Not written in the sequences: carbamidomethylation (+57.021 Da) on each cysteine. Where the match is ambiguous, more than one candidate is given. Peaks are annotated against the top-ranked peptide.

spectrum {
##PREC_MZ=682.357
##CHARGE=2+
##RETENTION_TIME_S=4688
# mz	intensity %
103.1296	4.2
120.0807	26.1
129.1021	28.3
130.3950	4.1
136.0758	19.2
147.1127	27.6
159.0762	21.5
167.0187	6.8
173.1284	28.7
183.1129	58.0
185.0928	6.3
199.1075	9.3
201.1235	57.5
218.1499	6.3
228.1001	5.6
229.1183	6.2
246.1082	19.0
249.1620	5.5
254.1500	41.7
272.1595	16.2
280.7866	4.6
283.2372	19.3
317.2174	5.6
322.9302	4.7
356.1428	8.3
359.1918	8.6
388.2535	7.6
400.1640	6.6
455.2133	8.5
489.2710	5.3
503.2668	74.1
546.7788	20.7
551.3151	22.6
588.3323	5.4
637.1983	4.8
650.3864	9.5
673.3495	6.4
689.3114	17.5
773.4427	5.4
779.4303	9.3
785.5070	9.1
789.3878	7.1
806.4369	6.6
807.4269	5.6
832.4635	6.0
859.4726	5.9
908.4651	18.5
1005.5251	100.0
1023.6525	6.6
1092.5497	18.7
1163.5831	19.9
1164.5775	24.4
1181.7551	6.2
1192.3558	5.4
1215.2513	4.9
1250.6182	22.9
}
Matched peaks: 147.1127 y1 +K; 218.1499 y2 +A; 317.2174 y3 +V; 388.2535 y4 +A; 551.3151 y5 +Y; 650.3864 y6 +V; 779.4303 y7 +E; 908.4651 y8 +E; 1005.5251 y9 +P; 503.2668 y9^2; 1092.5497 y10 +S; 546.7788 y10^2; 1163.5831 y11 +A; 1250.6182 y12 +S; 201.1235 b2 +IS; 272.1595 b3 +A; 359.1918 b4 +S; 129.1021 y1-H2O; 183.1129 b2-H2O; 254.1500 b3-H2O; 173.1284 a2; 673.3495 p-H2O^2; 159.0762 internal-SA; 185.0928 internal-SP; 229.1183 internal-EV; 246.1082 internal-SAS; 356.1428 internal-PEE; 455.2133 internal-PEEV; 689.3114 internal-PEEVYA; 136.0758 imm. Y; 1164.5775 y11 iso1
Match: ISASPEEVYAVAK
How sure: almost certain, 99%
Chemical formula: C61H98N14O21 | Source protein: Iron-sulfur clusters transporter ABCB7, mitochondrial (ABCB7, O75027) | Species: Homo sapiens | Residues whose order the peaks leave open: none

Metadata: Source species: Homo sapiens. Conditions of this sample: method: Q Exactive, LC-MS/MS. The technique used to fragment the peptides was HCD.